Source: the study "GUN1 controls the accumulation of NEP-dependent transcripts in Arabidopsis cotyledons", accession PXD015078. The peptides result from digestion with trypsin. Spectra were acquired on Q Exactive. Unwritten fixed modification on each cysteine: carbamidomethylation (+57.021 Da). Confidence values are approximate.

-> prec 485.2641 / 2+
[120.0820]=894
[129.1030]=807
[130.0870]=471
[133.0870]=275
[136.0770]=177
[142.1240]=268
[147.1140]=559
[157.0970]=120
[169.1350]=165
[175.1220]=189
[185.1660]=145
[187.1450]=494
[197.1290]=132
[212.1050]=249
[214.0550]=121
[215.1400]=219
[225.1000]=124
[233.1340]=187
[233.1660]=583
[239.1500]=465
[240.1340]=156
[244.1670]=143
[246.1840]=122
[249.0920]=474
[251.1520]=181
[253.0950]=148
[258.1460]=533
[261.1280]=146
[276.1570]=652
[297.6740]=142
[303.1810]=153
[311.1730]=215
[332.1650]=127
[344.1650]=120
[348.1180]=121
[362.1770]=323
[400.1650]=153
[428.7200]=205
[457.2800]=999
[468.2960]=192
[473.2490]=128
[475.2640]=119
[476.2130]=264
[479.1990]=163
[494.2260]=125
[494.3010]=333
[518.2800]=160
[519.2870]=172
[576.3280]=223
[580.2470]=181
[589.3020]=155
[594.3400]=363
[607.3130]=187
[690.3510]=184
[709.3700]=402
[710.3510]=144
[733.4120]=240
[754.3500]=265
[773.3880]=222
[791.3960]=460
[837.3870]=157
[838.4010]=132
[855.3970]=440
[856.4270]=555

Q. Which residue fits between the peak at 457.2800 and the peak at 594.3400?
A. The spacing of 137.0600 matches histidine (H), whose residue mass is 137.0589.

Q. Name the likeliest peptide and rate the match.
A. {"IFDHPNVK": "high, 99%"}

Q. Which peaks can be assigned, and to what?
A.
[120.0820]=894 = immonium F
[129.1030]=807 = y1-18
[130.0870]=471 = y1-17
[133.0870]=275 = ?
[136.0770]=177 = ?
[142.1240]=268 = ?
[147.1140]=559 = y1
[157.0970]=120 = ?
[169.1350]=165 = ?
[175.1220]=189 = ?
[185.1660]=145 = ?
[187.1450]=494 = ?
[197.1290]=132 = ?
[212.1050]=249 = ?
[214.0550]=121 = ?
[215.1400]=219 = ?
[225.1000]=124 = ?
[233.1340]=187 = ?
[233.1660]=583 = a2
[239.1500]=465 = ?
[240.1340]=156 = ?
[244.1670]=143 = ?
[246.1840]=122 = y2
[249.0920]=474 = ?
[251.1520]=181 = ?
[253.0950]=148 = ?
[258.1460]=533 = ?
[261.1280]=146 = ?
[276.1570]=652 = ?
[297.6740]=142 = y5^2+
[303.1810]=153 = ?
[311.1730]=215 = internal-PNV
[332.1650]=127 = ?
[344.1650]=120 = ?
[348.1180]=121 = ?
[362.1770]=323 = ?
[400.1650]=153 = internal-FDH
[428.7200]=205 = y7^2+
[457.2800]=999 = y4
[468.2960]=192 = ?
[473.2490]=128 = ?
[475.2640]=119 = ?
[476.2130]=264 = ?
[479.1990]=163 = ?
[494.2260]=125 = ?
[494.3010]=333 = ?
[518.2800]=160 = ?
[519.2870]=172 = ?
[576.3280]=223 = ?
[580.2470]=181 = ?
[589.3020]=155 = ?
[594.3400]=363 = y5
[607.3130]=187 = ?
[690.3510]=184 = ?
[709.3700]=402 = y6
[710.3510]=144 = ?
[733.4120]=240 = ?
[754.3500]=265 = ?
[773.3880]=222 = ?
[791.3960]=460 = ?
[837.3870]=157 = ?
[838.4010]=132 = ?
[855.3970]=440 = ?
[856.4270]=555 = ?

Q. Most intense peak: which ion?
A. The peak at m/z 457.2800 is the ion y4, which here means the last 4 residues (PNVK), charge 1+.

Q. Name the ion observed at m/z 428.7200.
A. The signal at m/z 428.7200 is annotated y7^2+: the last 7 residues (FDHPNVK), charge 2+.